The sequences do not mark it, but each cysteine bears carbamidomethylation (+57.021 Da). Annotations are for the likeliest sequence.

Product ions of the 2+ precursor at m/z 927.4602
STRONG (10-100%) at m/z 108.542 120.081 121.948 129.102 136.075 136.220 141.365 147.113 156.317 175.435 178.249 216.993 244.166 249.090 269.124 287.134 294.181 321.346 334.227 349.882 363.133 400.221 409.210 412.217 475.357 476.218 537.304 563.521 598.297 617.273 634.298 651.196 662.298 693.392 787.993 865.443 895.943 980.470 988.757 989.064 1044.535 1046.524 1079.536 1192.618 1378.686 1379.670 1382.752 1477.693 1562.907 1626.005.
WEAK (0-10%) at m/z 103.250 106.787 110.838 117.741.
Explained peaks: {"y_1 +K": 147.11, "y_2 +F": 294.18, "y_3 +D": 409.21, "y_4 +K": 537.30, "y_6 +GV": 693.39, "y_8 +GN[Deamidated]": 865.44, "y_9 +D": 980.47, "y_10 +V": 1079.54, "y_11 +I": 1192.62, "y_12 +W": 1378.69, "b_2 +M[Oxidation]T": 249.09, "b_3 +N": 363.13, "b_4 +L": 476.22, "b_5 +W": 662.30, "y_1-H2O": 129.10, "b_4-CH4SO": 412.22, "b_5-CH4SO": 598.30, "a_5": 634.30, "internal N[Deamidated]GVK": 400.22, "imm(F)": 120.08}
Rank 1: M[Oxidation]TNLWIVDGN[Deamidated]GVKDFK (0.98)
PTMs: oxidation on M1 and deamidation on N10
Elemental formula: C83H128N20O26S
Precursor error: +1.6 ppm
Intensity explained: 60%
Backbone bonds with an ion: 12 of 15
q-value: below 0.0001
Order not fixed by the main ion series: M1-T2, G9-N10, G11-V12

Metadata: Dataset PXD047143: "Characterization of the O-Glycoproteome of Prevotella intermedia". The biological material was derived from Prevotella intermedia ATCC 25611 = DSM 20706. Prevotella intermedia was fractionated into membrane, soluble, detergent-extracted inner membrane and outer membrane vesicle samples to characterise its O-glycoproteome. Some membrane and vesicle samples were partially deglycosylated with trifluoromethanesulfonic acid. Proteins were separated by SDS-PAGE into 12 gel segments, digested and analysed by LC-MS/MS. Sample details: strain: ATCC 25611. Enzyme: trypsin. Instrument: Orbitrap Fusion Lumos.